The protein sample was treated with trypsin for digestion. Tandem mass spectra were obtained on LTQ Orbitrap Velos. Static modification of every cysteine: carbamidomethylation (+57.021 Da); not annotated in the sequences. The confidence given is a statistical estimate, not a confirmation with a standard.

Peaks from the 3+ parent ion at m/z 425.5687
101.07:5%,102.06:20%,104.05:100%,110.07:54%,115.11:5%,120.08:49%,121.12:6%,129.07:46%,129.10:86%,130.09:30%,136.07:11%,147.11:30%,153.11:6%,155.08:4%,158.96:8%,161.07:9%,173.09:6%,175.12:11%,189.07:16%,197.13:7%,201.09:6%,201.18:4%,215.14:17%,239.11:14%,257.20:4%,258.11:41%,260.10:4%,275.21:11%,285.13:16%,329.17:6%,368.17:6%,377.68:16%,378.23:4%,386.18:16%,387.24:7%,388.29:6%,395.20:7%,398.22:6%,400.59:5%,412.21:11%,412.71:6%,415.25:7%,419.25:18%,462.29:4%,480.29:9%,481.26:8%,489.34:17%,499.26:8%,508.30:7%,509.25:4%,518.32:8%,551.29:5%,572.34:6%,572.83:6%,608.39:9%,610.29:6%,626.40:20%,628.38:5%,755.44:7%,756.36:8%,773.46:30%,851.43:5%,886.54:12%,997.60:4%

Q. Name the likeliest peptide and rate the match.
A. MGAEIFHTLKK
Estimated confidence: 0.99

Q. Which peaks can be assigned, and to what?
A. 101.07 -> int GA-CO, 102.06 -> imm. E, 104.05 -> imm. M, 110.07 -> imm. H, 120.08 -> imm. F, 129.07 -> int GA, 129.10 -> y1-H2O, 130.09 -> y1-NH3, 147.11 -> y1, 161.07 -> a2, 173.09 -> int AE-CO, 189.07 -> b2, 197.13 -> int TL-H2O, 201.09 -> int AE, 215.14 -> int TL, 239.11 -> int HT, 257.20 -> y2-H2O, 258.11 -> int GAE, 260.10 -> b3, 275.21 -> y2, 285.13 -> int FH, 368.17 -> int FHT-H2O, 378.23 -> y6-H2O++, 386.18 -> int FHT, 387.24 -> y6++, 388.29 -> y3, 480.29 -> int HTLK, 489.34 -> y4, 508.30 -> y8++, 608.39 -> y5-H2O, 626.40 -> y5, 755.44 -> y6-H2O, 773.46 -> y6, 886.54 -> y7

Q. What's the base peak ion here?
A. Ion imm. M is the peak at m/z 104.05: the immonium ion of methionine.